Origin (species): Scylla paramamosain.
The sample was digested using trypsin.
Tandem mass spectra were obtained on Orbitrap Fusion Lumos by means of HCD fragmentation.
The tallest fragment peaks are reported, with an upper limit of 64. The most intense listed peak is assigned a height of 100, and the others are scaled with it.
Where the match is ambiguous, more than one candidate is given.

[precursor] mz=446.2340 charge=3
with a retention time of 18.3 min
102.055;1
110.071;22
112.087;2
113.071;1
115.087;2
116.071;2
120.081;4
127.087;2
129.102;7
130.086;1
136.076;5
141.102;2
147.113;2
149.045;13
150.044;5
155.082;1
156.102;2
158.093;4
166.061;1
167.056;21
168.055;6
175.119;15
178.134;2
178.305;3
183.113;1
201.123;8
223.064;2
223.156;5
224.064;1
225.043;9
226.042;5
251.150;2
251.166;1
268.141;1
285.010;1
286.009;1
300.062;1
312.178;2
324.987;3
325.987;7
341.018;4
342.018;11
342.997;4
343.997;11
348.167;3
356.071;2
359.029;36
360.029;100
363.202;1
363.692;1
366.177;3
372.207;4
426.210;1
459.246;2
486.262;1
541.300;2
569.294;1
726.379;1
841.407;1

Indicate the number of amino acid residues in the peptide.
It has 10 residues.

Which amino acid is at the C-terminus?
R (arginine).

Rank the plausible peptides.
DIHIDQRFHR
Assignment confidence: 0.99
Also possible: none

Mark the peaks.
- y_1, 175.119
- y_2, 312.178
- y_3, 459.246
- y_5²⁺, 372.207
- y_7²⁺, 486.262
- b_3, 366.177
- y_1-NH3, 158.093
- y_5-NH3, 726.379
- y_5-NH3²⁺, 363.692
- y_6-NH3, 841.407
- b_3-H2O, 348.167
- a_2, 201.123
- immonium H, 110.071
- immonium R-NH3, 112.087
- immonium F, 120.081